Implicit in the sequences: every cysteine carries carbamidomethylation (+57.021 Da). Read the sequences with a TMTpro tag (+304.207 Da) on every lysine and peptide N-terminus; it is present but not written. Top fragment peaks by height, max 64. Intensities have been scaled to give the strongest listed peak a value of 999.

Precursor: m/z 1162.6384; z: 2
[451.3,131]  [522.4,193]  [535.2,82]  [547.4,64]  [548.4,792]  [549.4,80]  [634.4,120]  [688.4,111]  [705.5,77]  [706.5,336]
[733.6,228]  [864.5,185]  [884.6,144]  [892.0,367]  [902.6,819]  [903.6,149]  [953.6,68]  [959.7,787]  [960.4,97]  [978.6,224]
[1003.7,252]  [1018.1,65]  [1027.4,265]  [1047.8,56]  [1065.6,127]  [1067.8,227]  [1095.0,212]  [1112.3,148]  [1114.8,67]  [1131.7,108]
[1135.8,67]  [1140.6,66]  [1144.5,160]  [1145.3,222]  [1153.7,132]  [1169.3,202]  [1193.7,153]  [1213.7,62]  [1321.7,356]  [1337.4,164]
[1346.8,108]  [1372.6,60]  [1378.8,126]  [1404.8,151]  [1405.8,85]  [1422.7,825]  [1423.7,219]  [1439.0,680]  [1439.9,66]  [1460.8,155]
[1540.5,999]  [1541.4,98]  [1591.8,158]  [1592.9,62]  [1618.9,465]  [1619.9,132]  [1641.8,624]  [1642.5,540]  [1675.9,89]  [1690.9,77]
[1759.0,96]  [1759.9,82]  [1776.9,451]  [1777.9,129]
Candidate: TEVVMNSQQTPVGTPK
Certainty: 99%
Formula: C88[13C]14H172N22[15N]4O32S
Calculated monoisotopic mass: 2323.2703 Da
Error: -3.5 ppm
Matched intensity: 54%
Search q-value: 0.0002
Protein: Paralemmin-1 (PALM, O75781)
Protein's organism: Homo sapiens
Neutral mass: 2323.262 Da
Stretches of unproven order: T1-E2, P11-V12
What each peak is: 451.3 (y1), 535.2 (b2), 548.4 (y2), 549.4 (y2 iso1), 634.4 (b3), 688.4 (y4-18), 705.5 (a4), 706.5 (y4), 733.6 (b4), 864.5 (b5), 884.6 (y6-18), 902.6 (y6), 903.6 (y6 iso1), 978.6 (b6), 1003.7 (y7), 1065.6 (b7), 1114.8 (y8-17), 1131.7 (y8), 1153.7 (p-18^2), 1193.7 (b8), 1321.7 (b9), 1346.8 (y10), 1404.8 (b10-18), 1405.8 (b10-18 iso1), 1422.7 (b10), 1423.7 (b10 iso1), 1460.8 (y11), 1591.8 (y12), 1592.9 (y12 iso1), 1618.9 (b12), 1619.9 (b12 iso1), 1675.9 (b13), 1690.9 (y13), 1759.0 (b14-18), 1776.9 (b14), 1777.9 (b14 iso1)

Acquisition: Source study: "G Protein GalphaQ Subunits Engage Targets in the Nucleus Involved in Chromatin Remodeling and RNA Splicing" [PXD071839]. The analysed material came from Homo sapiens. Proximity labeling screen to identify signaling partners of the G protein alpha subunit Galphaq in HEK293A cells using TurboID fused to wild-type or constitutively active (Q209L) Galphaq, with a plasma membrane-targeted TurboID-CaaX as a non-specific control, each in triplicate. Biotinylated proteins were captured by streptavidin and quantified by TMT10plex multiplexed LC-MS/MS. The sample: strain: HEK293A; material: cells; extract: streptavidin pulldown of biotinylated proteins; multiplexed conditions: Galphaq(Q209L)-TurboID, Galphaq(wild type)-TurboID, TurboID-CaaX control. The digest was prepared with trypsin. Instrument = Orbitrap Fusion; fragmentation = CID. Fragments were measured at unit resolution, so match them within 0.5 m/z.